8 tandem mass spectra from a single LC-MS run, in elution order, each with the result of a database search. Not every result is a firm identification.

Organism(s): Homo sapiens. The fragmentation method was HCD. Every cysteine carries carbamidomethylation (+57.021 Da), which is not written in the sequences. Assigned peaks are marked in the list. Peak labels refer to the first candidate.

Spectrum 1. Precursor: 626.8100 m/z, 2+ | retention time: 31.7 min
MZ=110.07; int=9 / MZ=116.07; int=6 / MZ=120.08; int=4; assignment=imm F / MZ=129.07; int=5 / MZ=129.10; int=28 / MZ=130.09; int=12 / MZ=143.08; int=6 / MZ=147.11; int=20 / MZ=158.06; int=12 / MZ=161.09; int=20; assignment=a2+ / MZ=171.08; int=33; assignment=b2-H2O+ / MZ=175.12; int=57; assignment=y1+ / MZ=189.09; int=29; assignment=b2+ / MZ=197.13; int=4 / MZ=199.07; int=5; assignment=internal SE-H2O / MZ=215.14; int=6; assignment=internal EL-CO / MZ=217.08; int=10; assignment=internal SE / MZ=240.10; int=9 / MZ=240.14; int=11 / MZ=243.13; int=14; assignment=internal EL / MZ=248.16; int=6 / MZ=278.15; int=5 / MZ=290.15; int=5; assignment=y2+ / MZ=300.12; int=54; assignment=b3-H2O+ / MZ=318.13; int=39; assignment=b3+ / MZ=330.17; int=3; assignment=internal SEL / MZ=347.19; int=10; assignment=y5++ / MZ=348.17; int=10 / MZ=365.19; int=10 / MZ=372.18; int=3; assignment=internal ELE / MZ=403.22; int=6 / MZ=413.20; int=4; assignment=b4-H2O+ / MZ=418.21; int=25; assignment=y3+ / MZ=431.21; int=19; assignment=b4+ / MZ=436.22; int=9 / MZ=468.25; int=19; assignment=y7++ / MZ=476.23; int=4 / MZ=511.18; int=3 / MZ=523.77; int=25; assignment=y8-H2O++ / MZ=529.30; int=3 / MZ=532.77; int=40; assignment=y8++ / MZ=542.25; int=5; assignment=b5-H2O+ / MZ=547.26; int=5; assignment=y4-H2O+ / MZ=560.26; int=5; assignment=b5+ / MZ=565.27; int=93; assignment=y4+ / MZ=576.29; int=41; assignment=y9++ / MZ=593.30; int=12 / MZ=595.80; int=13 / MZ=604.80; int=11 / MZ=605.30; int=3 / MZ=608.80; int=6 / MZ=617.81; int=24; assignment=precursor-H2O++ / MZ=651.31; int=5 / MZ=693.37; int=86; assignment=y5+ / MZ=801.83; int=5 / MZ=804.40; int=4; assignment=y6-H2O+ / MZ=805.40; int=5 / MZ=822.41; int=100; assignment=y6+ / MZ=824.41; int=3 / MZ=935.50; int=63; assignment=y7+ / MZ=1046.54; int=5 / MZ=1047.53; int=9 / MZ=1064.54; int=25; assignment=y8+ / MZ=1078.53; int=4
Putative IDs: {"TSELEKFQDR": 0.90}
Mass error: -3.3 ppm | Protein's organism: Homo sapiens

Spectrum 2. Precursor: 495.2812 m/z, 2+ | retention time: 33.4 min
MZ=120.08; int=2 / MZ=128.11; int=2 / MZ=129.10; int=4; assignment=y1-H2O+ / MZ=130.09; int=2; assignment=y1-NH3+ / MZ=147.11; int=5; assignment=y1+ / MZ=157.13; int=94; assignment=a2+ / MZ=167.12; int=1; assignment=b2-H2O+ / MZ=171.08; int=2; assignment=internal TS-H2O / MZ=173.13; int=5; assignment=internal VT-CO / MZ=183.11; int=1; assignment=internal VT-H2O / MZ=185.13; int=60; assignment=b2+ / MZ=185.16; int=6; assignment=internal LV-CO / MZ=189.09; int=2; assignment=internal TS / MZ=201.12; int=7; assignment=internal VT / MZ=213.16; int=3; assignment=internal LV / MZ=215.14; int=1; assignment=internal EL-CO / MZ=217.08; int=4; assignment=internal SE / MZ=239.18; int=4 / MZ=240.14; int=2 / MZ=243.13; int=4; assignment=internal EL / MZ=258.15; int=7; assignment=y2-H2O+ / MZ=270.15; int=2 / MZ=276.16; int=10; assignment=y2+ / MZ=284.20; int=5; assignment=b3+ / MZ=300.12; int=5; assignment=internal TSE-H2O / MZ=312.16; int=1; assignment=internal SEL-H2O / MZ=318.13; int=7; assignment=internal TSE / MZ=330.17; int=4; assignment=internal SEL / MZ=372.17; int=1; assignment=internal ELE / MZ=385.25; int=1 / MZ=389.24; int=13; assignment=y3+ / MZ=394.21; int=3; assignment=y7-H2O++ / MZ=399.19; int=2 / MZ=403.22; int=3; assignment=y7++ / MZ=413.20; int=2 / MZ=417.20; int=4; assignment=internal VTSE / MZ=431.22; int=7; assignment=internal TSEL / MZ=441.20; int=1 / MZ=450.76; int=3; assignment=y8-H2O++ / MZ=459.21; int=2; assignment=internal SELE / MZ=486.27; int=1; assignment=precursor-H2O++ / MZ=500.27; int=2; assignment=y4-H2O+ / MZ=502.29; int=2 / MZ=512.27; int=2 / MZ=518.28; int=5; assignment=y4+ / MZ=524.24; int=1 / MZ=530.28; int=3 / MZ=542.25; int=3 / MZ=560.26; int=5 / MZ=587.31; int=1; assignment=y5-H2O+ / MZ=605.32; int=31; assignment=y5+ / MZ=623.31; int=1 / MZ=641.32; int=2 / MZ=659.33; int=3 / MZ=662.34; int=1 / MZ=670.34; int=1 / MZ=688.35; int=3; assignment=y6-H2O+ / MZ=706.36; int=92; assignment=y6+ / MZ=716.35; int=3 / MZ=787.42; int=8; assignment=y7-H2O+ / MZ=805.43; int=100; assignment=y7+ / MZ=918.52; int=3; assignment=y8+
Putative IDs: {"ALVTSELEK": 0.99}
Mass error: +3.8 ppm | Protein's organism: Homo sapiens

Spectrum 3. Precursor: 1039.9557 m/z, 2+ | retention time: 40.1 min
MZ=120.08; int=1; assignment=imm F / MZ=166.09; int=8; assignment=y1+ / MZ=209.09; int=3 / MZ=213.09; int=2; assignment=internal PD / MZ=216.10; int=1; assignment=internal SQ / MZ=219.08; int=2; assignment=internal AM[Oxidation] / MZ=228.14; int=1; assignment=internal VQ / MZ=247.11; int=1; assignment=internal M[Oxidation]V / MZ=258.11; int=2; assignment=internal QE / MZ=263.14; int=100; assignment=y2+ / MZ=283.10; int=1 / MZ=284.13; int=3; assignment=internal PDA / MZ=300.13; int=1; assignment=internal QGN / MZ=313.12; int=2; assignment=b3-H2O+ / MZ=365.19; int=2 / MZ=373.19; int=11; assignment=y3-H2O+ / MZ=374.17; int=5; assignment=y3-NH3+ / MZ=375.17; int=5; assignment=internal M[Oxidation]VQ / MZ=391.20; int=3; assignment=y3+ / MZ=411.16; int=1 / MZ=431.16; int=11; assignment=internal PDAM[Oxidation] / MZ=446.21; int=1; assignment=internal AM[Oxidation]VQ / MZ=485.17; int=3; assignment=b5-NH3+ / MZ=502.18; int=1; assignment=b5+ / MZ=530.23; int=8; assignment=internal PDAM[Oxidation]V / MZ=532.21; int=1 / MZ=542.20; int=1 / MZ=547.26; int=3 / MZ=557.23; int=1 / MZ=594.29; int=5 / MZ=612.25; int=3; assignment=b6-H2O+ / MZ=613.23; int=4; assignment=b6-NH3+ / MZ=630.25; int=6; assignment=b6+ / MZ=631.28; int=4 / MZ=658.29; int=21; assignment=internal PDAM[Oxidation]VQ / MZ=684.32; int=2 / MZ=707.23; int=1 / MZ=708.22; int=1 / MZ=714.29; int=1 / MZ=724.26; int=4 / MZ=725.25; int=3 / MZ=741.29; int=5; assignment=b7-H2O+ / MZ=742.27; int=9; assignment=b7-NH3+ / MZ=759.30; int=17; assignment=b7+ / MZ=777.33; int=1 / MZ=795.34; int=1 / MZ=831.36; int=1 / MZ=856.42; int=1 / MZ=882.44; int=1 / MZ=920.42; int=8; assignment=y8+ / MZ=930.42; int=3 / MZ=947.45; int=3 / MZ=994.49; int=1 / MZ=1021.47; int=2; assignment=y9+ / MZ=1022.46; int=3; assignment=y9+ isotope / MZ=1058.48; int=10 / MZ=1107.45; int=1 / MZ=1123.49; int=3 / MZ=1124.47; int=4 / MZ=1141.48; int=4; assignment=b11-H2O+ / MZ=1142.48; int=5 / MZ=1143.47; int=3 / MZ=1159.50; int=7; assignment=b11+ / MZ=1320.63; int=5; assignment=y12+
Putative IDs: {"DSQGNQEPTTTPDAM[Oxidation]VQPF": 0.90}
Mass error: +3.4 ppm | Protein's organism: Homo sapiens

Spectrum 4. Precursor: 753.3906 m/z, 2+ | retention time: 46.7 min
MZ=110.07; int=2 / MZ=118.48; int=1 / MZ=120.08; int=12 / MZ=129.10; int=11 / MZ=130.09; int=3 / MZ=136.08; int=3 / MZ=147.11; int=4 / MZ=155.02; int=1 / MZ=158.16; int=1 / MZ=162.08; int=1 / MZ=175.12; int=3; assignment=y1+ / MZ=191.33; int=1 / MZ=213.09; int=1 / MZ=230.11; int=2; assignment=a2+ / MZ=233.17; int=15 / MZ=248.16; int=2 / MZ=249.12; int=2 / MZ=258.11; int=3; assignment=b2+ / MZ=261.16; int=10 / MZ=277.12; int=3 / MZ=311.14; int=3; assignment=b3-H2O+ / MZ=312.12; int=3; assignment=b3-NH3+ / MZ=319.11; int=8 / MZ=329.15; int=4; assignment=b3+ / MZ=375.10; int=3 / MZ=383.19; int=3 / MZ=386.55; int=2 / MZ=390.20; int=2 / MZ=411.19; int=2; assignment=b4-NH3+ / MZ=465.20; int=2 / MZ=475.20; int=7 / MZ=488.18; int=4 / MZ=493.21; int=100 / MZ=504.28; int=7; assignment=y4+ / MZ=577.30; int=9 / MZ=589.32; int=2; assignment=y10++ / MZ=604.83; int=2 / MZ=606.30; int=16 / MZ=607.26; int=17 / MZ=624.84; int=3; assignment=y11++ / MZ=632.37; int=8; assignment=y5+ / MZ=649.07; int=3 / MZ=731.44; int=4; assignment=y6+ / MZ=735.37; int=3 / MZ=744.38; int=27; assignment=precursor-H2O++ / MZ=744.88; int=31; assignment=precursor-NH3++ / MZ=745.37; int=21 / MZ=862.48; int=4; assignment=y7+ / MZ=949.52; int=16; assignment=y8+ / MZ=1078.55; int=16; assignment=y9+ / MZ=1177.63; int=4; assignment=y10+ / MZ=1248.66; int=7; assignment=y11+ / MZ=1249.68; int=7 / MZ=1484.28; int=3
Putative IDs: {"QEAVESMVKSLER": 0.99}
Mass error: +7.4 ppm | Protein's organism: Homo sapiens

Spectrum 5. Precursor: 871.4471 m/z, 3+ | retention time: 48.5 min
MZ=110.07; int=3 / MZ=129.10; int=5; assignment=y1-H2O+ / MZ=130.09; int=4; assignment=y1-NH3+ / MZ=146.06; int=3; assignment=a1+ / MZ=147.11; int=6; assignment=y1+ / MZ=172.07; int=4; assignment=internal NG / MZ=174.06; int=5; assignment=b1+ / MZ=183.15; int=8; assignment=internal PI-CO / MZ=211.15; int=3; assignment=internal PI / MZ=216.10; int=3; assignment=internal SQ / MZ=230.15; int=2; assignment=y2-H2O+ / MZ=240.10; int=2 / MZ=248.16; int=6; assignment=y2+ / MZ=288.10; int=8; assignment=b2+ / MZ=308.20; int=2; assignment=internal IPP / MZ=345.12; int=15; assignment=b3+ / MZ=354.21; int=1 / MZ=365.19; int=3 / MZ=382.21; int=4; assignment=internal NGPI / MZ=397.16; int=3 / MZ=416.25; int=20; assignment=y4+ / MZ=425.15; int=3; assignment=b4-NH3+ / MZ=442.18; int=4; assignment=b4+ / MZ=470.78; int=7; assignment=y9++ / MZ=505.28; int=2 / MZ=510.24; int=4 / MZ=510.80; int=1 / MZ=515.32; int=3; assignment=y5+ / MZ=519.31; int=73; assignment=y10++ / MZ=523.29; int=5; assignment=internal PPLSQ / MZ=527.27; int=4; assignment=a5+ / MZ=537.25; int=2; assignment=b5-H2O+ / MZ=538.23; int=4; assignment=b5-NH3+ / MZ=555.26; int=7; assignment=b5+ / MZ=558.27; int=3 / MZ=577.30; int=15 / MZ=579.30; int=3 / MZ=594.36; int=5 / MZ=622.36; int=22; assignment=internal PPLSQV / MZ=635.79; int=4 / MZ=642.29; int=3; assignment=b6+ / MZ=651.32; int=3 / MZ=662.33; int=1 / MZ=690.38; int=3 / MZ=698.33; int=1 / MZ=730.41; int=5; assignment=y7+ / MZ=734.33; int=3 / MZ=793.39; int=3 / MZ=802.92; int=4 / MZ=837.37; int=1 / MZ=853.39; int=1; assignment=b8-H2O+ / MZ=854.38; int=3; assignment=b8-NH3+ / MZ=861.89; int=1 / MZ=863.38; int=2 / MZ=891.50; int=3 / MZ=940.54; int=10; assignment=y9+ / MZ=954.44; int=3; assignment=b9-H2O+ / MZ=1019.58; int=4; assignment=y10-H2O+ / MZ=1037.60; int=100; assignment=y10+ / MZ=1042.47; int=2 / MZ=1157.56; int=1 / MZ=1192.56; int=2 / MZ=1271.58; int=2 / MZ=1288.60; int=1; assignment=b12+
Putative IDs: {"[Acetyl]-MNGPISQTTSQTSSIPPLSQVPATK": 0.99}
Mass error: +1.2 ppm | Protein's organism: Homo sapiens

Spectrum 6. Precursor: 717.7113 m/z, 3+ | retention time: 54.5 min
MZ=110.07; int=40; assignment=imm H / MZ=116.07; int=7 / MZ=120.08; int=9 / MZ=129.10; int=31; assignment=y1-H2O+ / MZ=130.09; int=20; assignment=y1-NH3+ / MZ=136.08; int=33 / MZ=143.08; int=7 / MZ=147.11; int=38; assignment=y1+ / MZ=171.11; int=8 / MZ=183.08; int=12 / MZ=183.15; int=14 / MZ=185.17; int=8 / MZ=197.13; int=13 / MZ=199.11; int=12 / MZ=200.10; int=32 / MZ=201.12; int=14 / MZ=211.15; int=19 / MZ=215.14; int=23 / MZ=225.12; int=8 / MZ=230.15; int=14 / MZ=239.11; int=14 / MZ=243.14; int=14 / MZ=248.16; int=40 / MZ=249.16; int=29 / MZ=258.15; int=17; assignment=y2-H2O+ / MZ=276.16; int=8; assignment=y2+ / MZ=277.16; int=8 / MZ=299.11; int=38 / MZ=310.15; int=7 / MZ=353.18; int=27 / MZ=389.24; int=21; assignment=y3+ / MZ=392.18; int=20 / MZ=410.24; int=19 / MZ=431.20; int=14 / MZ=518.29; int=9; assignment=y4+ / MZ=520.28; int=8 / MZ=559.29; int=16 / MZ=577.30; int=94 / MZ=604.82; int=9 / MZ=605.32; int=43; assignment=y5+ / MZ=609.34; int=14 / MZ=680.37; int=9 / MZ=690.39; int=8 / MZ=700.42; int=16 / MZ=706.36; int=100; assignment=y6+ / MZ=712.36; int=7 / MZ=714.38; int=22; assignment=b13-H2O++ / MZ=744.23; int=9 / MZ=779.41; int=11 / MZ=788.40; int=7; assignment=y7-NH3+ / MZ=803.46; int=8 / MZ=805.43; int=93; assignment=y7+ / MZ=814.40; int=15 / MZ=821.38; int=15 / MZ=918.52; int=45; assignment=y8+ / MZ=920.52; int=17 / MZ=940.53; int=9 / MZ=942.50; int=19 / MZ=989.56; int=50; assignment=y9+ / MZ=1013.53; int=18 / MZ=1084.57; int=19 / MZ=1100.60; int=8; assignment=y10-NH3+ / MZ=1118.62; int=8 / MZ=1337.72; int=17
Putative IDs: {"RCHVPLAQ[Deamidated]AQALVTSELEK": 0.45, "RCHVPLAQAQ[Deamidated]ALVTSELEK": 0.25, "RCHVPLAQAQALVTSELEK with an M+1 precursor": 0.10}
Protein's organism: Homo sapiens

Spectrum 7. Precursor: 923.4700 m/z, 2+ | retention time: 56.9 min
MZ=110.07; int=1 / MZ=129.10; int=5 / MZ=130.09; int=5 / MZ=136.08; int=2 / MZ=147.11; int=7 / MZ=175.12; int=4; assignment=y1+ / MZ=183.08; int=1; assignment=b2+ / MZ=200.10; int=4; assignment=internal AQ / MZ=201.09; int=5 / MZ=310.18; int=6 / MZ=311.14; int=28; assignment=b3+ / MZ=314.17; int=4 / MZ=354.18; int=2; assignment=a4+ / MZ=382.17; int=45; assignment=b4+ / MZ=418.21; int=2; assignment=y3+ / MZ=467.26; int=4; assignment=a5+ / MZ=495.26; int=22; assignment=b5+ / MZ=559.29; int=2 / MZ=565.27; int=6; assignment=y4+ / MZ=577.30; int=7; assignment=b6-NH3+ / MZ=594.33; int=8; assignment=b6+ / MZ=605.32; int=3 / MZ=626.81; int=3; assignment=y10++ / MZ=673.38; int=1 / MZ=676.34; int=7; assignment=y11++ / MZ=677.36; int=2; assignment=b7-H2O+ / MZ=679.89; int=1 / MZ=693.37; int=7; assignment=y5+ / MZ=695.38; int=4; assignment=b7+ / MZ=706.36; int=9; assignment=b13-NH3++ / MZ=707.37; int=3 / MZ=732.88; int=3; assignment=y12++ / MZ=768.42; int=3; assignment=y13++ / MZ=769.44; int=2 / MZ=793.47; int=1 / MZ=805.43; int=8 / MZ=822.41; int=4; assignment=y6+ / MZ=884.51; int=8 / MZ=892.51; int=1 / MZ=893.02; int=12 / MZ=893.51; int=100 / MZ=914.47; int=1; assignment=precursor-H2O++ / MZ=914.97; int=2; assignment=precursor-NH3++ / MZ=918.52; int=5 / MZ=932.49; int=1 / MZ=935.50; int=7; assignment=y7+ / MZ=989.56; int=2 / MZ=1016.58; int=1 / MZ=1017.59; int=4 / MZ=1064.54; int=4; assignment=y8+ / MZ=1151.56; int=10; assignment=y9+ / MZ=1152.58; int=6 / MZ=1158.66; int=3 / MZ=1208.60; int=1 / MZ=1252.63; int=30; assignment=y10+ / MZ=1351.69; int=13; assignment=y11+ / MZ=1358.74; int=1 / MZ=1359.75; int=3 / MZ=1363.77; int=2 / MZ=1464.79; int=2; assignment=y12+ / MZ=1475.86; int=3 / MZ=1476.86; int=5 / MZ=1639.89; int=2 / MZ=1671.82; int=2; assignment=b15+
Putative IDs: {"[Gln->pyro-Glu]-QAQALVTSELEKFQDR": 0.90}
Mass error: -0.8 ppm | Protein's organism: Homo sapiens

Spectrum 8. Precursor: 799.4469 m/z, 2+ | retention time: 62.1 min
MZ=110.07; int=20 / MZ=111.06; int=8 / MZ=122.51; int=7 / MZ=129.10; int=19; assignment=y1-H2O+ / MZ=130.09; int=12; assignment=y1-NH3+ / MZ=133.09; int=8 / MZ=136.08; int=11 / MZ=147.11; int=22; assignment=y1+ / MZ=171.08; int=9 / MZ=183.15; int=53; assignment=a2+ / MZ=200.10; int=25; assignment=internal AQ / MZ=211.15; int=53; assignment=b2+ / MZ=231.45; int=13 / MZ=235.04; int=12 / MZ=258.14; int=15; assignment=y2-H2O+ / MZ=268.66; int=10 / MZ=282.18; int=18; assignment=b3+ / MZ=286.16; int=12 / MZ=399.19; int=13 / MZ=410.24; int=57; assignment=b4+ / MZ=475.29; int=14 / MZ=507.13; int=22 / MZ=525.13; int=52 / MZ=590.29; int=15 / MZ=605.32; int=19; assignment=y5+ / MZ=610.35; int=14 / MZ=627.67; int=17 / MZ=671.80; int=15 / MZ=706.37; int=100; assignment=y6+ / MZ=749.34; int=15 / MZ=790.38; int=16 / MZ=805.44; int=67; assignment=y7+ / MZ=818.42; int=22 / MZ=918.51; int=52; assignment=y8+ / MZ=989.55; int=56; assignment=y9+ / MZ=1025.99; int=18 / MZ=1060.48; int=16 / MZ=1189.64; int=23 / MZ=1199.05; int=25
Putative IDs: {"PLAQAQALVTSELEK": 0.99}
Mass error: +4.4 ppm | Protein's organism: Homo sapiens